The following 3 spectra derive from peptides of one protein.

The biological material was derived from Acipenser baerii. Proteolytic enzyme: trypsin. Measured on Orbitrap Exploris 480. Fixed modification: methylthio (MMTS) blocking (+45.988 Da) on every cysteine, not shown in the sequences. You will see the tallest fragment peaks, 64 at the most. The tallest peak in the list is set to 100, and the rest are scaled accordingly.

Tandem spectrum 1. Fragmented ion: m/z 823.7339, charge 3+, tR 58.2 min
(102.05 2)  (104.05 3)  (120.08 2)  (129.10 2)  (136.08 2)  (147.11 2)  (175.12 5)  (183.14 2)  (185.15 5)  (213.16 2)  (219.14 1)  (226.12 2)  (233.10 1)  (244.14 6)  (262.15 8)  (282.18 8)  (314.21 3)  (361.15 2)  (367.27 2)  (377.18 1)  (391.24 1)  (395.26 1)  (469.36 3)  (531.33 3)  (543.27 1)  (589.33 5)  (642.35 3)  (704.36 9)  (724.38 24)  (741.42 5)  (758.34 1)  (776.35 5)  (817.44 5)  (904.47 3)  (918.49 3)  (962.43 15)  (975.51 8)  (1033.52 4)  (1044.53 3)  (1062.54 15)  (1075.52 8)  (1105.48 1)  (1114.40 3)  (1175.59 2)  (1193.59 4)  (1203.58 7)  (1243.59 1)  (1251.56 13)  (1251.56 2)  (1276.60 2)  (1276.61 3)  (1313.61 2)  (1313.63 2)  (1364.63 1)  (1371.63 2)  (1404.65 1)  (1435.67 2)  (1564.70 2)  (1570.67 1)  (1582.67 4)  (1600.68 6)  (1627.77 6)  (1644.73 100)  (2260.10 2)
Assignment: LADDKVVYENEMSGTIDVLDSR, probability 99%
What each peak is: 102.05 imm E, 104.05 imm M, 136.08 imm Y, 175.12 y1+, 244.14 y2-H2O+, 262.15 y2+, 377.18 y3+, 589.33 y5+, 642.35 b6+, 704.36 y6+, 741.42 b7+, 776.35 b14++, 817.44 y7+, 904.47 b8+, 918.49 y8+, 975.51 y9+, 1033.52 b9+, 1044.53 y10-H2O+, 1062.54 y10+, 1193.59 y11+, 1276.61 b11+

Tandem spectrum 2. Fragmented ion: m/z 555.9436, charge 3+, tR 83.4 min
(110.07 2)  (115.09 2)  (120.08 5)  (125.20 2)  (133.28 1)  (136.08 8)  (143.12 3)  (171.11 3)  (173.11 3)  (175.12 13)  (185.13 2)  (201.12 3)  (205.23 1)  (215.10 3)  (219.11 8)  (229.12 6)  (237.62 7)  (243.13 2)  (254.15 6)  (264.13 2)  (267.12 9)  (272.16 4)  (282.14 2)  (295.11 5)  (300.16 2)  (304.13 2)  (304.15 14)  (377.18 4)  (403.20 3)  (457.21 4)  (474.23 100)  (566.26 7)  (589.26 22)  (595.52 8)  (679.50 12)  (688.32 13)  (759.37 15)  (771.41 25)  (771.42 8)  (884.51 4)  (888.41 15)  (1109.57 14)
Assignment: YMLSALVEAVDPSDR, probability 99%
What each peak is: 136.08 imm Y, 143.12 internal AV-CO, 171.11 internal AV, 175.12 y1+, 185.13 internal AL, 201.12 internal LS, 215.10 internal VD, 229.12 internal VE, 237.62 y4++, 267.12 a2+, 282.14 internal VEA-H2O, 295.11 b2+, 300.16 internal VEA, 377.18 y3+, 403.20 internal MLSA, 457.21 y4-NH3+, 474.23 y4+, 566.26 b5+, 589.26 y5+, 688.32 y6+, 759.37 y7+, 888.41 y8+

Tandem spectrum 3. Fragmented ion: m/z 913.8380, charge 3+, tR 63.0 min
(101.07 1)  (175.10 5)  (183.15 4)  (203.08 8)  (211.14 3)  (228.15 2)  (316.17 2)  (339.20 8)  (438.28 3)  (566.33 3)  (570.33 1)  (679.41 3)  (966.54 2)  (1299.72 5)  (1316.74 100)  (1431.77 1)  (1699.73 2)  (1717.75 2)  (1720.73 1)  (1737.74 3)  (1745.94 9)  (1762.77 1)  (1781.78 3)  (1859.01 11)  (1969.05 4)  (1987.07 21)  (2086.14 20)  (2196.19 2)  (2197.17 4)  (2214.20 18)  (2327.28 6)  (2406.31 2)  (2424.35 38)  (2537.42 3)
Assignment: MALPLQVQIQSVDPPRPVAEQGPLR, probability 99%
What each peak is: 101.07 imm Q, 203.08 b2+, 211.14 internal LP, 316.17 b3+, 339.20 internal PLQ, 566.33 internal PLQVQ, 570.33 y5+, 679.41 internal PLQVQI, 966.54 y9+, 1299.72 y12-NH3+, 1316.74 y12+, 1431.77 y13+, 1745.94 y16+, 1859.01 y17+, 1969.05 y18-H2O+, 1987.07 y18+, 2086.14 y19+, 2196.19 y20-H2O+, 2197.17 y20-NH3+, 2214.20 y20+, 2327.28 y21+, 2406.31 y22-H2O+, 2424.35 y22+, 2537.42 y23+

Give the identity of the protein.
Zona pellucida sperm-binding protein 4 (ZP4, A0AAD8G097, Acipenser oxyrinchus).

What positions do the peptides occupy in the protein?
YMLSALVEAVDPSDR (119-133), LADDKVVYENEMSGTIDVLDSR (274-295), MALPLQVQIQSVDPPRPVAEQGPLR (317-341).

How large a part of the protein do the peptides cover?
Coverage: 62 of 589 residues, 11%.